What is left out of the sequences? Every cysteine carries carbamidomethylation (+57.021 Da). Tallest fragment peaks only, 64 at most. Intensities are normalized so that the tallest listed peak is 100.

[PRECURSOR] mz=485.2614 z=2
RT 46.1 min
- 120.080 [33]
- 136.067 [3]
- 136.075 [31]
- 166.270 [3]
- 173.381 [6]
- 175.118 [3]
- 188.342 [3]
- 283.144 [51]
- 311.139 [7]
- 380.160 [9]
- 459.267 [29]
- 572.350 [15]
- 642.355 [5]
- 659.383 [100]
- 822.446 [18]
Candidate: FYSLGVQR
Posterior probability: 0.99
Modifications: none
Elemental formula: C45H68N12O12
Calculated mass: 968.5080 Da
Error: +0.3 ppm
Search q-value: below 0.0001
Protein's organism: Ferrimicrobium acidiphilum
Stretches of unproven order: G5-Q7
Peak assignments:
| m/z | ion |
|---|---|
| 120.080 | Imm-F |
| 136.075 | Imm-Y |
| 175.118 | y1 |
| 283.144 | a2 |
| 311.139 | b2 |
| 380.160 | b3-H2O |
| 459.267 | y4 |
| 572.350 | y5 |
| 642.355 | y6-NH3 |
| 659.383 | y6 |
| 822.446 | y7 |

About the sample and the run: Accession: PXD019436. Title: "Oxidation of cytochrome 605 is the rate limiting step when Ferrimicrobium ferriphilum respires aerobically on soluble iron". Sample species: Ferrimicrobium acidiphilum DSM 19497. Conditions of this sample: strain: DSM 19497; material: cells. Digestion of the proteins employed trypsin. Recorded with HCD fragmentation (instrument: Orbitrap Fusion).